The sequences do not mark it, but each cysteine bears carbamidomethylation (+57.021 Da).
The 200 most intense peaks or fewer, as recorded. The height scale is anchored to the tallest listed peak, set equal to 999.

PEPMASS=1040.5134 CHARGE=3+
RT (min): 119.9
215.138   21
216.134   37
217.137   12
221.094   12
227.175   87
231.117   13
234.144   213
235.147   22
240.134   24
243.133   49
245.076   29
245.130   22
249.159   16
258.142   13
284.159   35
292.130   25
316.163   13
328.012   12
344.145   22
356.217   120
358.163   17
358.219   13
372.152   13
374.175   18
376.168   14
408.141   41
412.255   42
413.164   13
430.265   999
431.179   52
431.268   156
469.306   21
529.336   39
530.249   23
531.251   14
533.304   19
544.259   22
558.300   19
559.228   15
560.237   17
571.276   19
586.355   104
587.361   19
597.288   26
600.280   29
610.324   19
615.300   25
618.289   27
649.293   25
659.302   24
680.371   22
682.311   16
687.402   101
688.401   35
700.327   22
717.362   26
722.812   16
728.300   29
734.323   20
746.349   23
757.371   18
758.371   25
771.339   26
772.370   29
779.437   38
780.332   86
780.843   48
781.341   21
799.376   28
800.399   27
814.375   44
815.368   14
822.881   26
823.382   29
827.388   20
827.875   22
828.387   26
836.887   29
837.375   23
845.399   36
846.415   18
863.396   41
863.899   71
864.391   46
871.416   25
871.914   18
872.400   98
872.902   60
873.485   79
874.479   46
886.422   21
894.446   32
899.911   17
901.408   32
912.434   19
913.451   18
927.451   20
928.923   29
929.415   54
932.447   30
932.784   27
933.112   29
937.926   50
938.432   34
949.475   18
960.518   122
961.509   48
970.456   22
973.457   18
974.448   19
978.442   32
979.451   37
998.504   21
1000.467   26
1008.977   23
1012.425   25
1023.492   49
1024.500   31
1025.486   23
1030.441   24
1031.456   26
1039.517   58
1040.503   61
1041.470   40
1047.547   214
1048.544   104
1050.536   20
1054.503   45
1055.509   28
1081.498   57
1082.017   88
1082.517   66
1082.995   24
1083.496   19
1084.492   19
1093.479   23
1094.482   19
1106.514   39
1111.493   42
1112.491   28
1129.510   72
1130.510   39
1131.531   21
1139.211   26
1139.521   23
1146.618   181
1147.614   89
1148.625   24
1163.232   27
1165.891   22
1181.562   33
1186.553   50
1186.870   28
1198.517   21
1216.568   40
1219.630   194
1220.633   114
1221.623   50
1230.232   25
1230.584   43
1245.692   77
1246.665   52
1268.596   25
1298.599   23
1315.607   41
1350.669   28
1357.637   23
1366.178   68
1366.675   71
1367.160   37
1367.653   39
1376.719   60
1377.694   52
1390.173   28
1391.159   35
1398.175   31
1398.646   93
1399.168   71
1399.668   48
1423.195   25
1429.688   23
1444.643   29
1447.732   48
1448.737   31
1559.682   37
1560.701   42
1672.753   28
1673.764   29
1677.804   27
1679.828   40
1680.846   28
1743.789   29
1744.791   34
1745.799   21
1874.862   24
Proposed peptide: EKQGQENSEVSVEDIAMVVSSWTGVPVSK (99%)
PTMs: none | Chemical formula: C133H215N35O49S | Error: +1.8 ppm | Explained intensity: 52% | Cleavages seen: 23 of 28 | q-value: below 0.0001 | Protein match: ClpC (BATR1942_19040, A0ABN3ZFB9) | Species: Bacillus atrophaeus | Residues whose order the peaks leave open: E1-K2, Q3-Q5, P26-V27, S28-K29
Marked peaks: 234.144 y2, 430.265 y4, 529.336 y5, 586.355 y6, 687.402 y7, 873.485 y8, 960.518 y9, 1047.547 y10, 1146.618 y11, 1245.692 y12, 1376.719 y13, 1447.732 y14, 258.142 b2, 571.276 b5, 700.327 b6, 814.375 b7, 901.408 b8, 1030.441 b9, 1129.510 b10, 1216.568 b11, 1315.607 b12, 1444.643 b13, 1559.682 b14, 780.332 b14++, 1672.753 b15, 836.887 b15++, 1743.789 b16, 872.400 b16++, 1874.862 b17, 937.926 b17++, 216.134 y2-H2O, 412.255 y4-H2O, 894.446 y17-NH3++, 1423.195 y27-NH3++, 240.134 b2-H2O, 682.311 b6-H2O, 1012.425 b9-H2O, 1111.493 b10-H2O, 1198.517 b11-H2O, 1298.599 b12-NH3, 649.293 b12-H2O++, 771.339 b14-H2O++, 827.875 b15-H2O++, 828.387 b15-NH3++, 863.396 b16-H2O++, 863.899 b16-NH3++, 928.923 b17-H2O++, 929.415 b17-NH3++, 978.442 b18-H2O++, 231.117 internal-MV, 245.076 internal-ED, 284.159 internal-PVS, 344.145 internal-VED, 358.163 internal-EDI, 372.152 internal-QEN, 431.179 internal-SVED, 217.137 y2-H2O iso1, 235.147 y2 iso1, 431.268 y4 iso1, 587.361 y6 iso1, 688.401 y7 iso1, 872.902 b16++ iso1, 938.432 b17++ iso1, 1048.544 y10 iso1, 1112.491 b10-H2O iso1, 1130.510 b10 iso1, 1147.614 y11 iso1, 1148.625 y11 iso2, 1448.737 y14 iso1, 1673.764 b15 iso1, 1744.791 b16 iso1, 1745.799 b16 iso2

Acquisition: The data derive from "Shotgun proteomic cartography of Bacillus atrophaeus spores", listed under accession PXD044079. organism=Bacillus atrophaeus ATCC 9372. Digestion protease: trypsin. Analysis was carried out on Q Exactive HF.